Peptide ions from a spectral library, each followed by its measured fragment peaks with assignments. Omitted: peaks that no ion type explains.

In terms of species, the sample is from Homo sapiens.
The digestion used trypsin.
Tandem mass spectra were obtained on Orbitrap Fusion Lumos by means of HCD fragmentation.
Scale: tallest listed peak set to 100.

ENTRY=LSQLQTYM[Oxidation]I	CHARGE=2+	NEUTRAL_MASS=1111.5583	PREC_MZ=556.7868
[279.138, 100%] <y2>
[136.076, 73%] <imm. Y>
[215.139, 49%] <y2-CH4SO>
[329.183, 48%] <b3>
[311.172, 40%] <b3-H2O>
[201.124, 36%] <b2>
[653.363, 35%] <b6-H2O>
[442.200, 29%] <y3>
[442.267, 27%] <b4>
[671.374, 23%] <b6>
[816.429, 23%] <b7-H2O>
[132.102, 22%] <y1>
[543.247, 21%] <y4>
Estimated confidence: secure